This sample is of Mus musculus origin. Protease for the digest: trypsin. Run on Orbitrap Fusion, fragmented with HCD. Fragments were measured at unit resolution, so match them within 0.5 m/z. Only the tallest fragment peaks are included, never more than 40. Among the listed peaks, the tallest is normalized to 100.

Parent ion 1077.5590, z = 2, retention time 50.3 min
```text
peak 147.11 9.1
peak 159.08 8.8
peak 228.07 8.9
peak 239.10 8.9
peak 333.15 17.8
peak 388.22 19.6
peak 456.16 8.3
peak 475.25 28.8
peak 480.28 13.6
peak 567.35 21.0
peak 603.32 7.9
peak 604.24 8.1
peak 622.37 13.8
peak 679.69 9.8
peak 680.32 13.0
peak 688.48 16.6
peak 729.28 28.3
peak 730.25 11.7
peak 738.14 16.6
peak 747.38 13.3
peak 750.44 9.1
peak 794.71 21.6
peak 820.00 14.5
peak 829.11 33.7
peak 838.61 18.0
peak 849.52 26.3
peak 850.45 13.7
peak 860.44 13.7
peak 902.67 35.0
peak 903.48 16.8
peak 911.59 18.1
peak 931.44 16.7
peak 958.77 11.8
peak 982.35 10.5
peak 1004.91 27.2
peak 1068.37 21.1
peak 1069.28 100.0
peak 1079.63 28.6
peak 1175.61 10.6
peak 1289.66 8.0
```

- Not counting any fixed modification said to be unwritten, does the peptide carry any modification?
  No.

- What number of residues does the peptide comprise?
  Residue count: 19.

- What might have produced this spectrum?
  HTLGGHRDATEISVLSFWK - 0.99

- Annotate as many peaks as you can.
  829.11: b16-H2O++
849.52: y7-NH3+
794.71: b15++
1068.37: precursor-H2O++
567.35: y4+
911.59: b17++
333.15: y2+
738.14: b14++
688.48: b13++
850.45: y7-NH3+ 13C
480.28: y3+
680.32: y5+
958.77: y17++
1175.61: b11+
147.11: y1+
239.10: b2+
159.08: imm W
603.32: b6+

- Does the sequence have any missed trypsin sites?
  Total missed: 1 (after R7).